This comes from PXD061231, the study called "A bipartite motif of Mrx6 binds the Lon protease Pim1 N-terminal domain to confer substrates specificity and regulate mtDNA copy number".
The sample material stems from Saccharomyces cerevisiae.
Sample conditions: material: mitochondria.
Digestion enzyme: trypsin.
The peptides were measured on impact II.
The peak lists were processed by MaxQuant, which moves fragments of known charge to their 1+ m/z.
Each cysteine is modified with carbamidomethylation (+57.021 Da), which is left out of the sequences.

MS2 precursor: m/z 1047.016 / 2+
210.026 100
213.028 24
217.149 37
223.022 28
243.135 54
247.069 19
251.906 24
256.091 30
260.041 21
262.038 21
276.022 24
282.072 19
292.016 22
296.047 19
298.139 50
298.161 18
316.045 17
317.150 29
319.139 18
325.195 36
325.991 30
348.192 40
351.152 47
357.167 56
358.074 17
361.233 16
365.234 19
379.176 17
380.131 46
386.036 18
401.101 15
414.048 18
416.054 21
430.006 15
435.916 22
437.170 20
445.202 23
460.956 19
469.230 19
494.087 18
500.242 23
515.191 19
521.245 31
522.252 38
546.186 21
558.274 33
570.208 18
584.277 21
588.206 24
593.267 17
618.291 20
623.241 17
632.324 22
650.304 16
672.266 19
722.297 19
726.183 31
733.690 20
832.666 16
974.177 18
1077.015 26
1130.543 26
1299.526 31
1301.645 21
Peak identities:
| m/z | ion |
|---|---|
| 243.135 | b2 |
| 348.192 | y3 |
| 558.274 | b5 |
| 593.267 | y5 |
| 650.304 | y6 |
| 1301.645 | y12 |
Hits: {"EIVSEYANDPVLLGNMNSK": 0.90}
Mods: none
Calculated monoisotopic mass: 2092.0147 Da
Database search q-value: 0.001
Neutral mass: 2092.017 Da
Order not fixed by the main ion series: E1-I2, V3-E5, Y6-A7, N8-L13, N15-M16, N17-K19